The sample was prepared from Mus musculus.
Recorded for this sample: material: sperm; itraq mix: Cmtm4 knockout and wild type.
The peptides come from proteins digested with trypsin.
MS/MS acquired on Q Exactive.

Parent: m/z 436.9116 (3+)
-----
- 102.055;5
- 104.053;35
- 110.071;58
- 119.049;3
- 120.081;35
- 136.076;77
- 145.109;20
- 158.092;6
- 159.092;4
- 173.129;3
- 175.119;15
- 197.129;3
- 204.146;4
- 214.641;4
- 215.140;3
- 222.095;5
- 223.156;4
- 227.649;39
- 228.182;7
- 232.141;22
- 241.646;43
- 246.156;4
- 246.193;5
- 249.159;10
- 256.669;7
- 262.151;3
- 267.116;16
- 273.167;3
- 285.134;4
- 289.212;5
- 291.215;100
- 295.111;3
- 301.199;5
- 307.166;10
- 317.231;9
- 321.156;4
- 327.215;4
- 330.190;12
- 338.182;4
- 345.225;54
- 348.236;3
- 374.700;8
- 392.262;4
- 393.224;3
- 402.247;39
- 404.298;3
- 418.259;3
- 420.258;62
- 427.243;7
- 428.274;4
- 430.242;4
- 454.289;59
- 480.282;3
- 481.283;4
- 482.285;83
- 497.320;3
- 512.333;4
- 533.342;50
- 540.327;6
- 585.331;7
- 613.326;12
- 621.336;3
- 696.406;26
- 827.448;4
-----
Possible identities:
- [iTRAQ4plex]-SLHMYLEK[iTRAQ4plex] [very high]
Modified residues: an iTRAQ 4-plex tag on the N-terminus and an iTRAQ 4-plex tag on K8
Formula: C54[13C]6H97N13[15N]2O15S
Monoisotopic mass: 1307.7151 Da
Error: -1.6 ppm
Backbone bonds with an ion: 7 of 7
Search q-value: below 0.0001
Protein: Enoyl-CoA delta isomerase 1, mitochondrial (Eci1, P42125)
Protein's organism: Mus musculus
Precursor neutral mass: 1307.713 Da
Fragment annotation:
-----
- 102.055;5 immonium E
- 104.053;35 immonium M
- 110.071;58 immonium H
- 119.049;3 unassigned
- 120.081;35 unassigned
- 136.076;77 immonium Y
- 145.109;20 intact tag
- 158.092;6 unassigned
- 159.092;4 unassigned
- 173.129;3 unassigned
- 175.119;15 unassigned
- 197.129;3 unassigned
- 204.146;4 a1
- 214.641;4 unassigned
- 215.140;3 unassigned
- 222.095;5 unassigned
- 223.156;4 unassigned
- 227.649;39 unassigned
- 228.182;7 unassigned
- 232.141;22 b1
- 241.646;43 b3++
- 246.156;4 unassigned
- 246.193;5 unassigned
- 249.159;10 unassigned
- 256.669;7 unassigned
- 262.151;3 unassigned
- 267.116;16 int(MY-CO)
- 273.167;3 unassigned
- 285.134;4 unassigned
- 289.212;5 unassigned
- 291.215;100 y1
- 295.111;3 int(MY)
- 301.199;5 unassigned
- 307.166;10 b4++
- 317.231;9 a2
- 321.156;4 unassigned
- 327.215;4 b2-H2O
- 330.190;12 unassigned
- 338.182;4 unassigned
- 345.225;54 b2
- 348.236;3 unassigned
- 374.700;8 unassigned
- 392.262;4 unassigned
- 393.224;3 unassigned
- 402.247;39 y2-H2O
- 404.298;3 unassigned
- 418.259;3 unassigned
- 420.258;62 y2
- 427.243;7 unassigned
- 428.274;4 unassigned
- 430.242;4 unassigned
- 454.289;59 a3
- 480.282;3 unassigned
- 481.283;4 unassigned
- 482.285;83 b3
- 497.320;3 unassigned
- 512.333;4 unassigned
- 533.342;50 y3
- 540.327;6 unassigned
- 585.331;7 a4
- 613.326;12 b4
- 621.336;3 unassigned
- 696.406;26 y4
- 827.448;4 y5
-----